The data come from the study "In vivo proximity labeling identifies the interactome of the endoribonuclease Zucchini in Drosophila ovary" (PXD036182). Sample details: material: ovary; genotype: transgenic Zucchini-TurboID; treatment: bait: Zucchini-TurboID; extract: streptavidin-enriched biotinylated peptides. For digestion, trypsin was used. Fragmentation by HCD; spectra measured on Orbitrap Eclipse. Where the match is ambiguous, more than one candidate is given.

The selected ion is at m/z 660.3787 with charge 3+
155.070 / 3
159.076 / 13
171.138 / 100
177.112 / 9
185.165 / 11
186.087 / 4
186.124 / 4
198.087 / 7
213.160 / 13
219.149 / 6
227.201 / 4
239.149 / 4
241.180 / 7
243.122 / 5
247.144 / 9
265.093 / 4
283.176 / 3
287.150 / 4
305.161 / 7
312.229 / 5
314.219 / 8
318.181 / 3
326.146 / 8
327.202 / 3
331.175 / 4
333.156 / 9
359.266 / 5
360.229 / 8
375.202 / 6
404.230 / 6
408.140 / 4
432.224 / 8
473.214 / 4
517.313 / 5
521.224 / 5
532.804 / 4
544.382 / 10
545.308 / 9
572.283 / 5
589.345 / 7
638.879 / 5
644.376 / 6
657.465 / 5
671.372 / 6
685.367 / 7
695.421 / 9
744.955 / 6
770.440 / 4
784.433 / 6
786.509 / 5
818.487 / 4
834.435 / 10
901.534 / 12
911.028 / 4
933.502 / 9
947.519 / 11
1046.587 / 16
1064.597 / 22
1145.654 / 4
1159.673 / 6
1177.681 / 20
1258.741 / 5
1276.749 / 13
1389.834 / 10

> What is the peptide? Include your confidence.
GTGGAFVLVLYDEIK[Carbamidomethyl]KVL
P(correct): 85%
Competing matches: GTGGAFVLVLYDEIKK[Carbamidomethyl]VL (prob. 5%)

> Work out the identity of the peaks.
359.266 y3, 544.382 y4, 657.465 y5, 786.509 y6, 901.534 y7, 1064.597 y8, 532.804 y8++, 1177.681 y9, 589.345 y9++, 1276.749 y10, 638.879 y10++, 1389.834 y11, 695.421 y11++, 744.955 y12++, 818.487 y13++, 911.028 y16++, 159.076 b2, 213.160 y2-H2O, 1046.587 y8-H2O, 1159.673 y9-H2O, 1258.741 y10-H2O, 198.087 b3-H2O, 326.146 b5-H2O, 473.214 b6-H2O, 572.283 b7-H2O, 685.367 b8-H2O, 784.433 b9-H2O, 186.087 int GGA, 219.149 int FV-CO, 247.144 int FV, 312.229 int VLV, 314.219 int K[Carbamidomethyl]K, 318.181 int AFV, 333.156 int GGAF, 360.229 int FVL, 375.202 int GAFV, 408.140 int YDE, 521.224 int LYDE

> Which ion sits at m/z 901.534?
The m/z 901.534 peak is y7, meaning the last 7 residues (DEIKKVL), charge 1+.